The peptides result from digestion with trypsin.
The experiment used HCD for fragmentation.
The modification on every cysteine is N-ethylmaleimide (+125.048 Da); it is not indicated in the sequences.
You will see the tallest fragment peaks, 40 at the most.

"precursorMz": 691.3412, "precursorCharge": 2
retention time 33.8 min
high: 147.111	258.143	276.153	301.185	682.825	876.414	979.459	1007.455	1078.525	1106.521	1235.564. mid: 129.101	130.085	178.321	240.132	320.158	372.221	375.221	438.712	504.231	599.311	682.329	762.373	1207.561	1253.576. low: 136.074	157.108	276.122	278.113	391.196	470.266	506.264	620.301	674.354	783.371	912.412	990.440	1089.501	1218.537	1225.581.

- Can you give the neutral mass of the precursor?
  1380.668 Da, obtained as 2 × (m/z − 1.00728).

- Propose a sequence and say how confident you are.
  1. RALEEYNMVEK, confident

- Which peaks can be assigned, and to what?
  147.111 [y1]; 276.153 [y2]; 375.221 [y3]; 506.264 [y4]; 620.301 [y5]; 783.371 [y6]; 912.412 [y7]; 470.266 [b4]; 599.311 [b5]; 762.373 [b6]; 876.414 [b7]; 438.712 [b7^2]; 1007.455 [b8]; 504.231 [b8^2]; 1106.521 [b9]; 1235.564 [b10]; 129.101 [y1-H2O]; 130.085 [y1-NH3]; 258.143 [y2-H2O]; 1207.561 [y10-H2O]; 1089.501 [b9-NH3]; 1218.537 [b10-NH3]; 979.459 [a8]; 1078.525 [a9]; 682.329 [precursor-H2O^2]; 682.825 [precursor-NH3^2]; 278.113 [internal-YN]; 136.074 [imm Y]